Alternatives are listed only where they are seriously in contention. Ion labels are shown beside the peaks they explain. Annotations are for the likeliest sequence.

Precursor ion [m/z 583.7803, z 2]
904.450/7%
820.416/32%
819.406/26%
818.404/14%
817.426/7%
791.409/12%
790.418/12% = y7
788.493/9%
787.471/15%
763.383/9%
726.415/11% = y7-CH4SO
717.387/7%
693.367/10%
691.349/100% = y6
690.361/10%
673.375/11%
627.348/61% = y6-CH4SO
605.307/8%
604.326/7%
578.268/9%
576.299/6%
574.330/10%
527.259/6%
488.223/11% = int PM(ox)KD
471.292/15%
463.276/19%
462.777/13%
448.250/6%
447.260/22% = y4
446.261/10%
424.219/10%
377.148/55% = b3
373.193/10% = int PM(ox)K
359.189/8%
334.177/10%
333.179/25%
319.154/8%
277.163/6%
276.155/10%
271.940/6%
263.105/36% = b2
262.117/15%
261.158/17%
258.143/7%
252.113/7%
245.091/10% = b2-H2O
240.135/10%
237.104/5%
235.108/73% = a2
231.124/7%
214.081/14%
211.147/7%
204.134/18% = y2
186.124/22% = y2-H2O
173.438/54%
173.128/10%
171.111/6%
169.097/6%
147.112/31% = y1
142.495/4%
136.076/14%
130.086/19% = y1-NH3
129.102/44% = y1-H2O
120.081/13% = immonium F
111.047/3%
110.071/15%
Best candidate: DFNVPM(ox)KDGK
Estimated probability: 95%
Runners-up: nothing close
Calculated monoisotopic mass: 1165.5438 Da
Matched intensity: 49%
Cleavages seen: 6 of 9
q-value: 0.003
Source protein: Phosphoglycerate kinase (pgk, Q8RFN7)
Location: 20-29
Precursor neutral mass: 1165.546 Da
Residues whose order the peaks leave open: D1-F2, P5-M6, K7-D8

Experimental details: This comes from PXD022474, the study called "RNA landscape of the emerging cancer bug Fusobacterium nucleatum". Origin (species): Fusobacterium nucleatum subsp. nucleatum ATCC 23726. Recorded for this sample: strain: ATCC 23726. Protease used: trypsin. Instrument used: Orbitrap Fusion. Fragmentation used: HCD.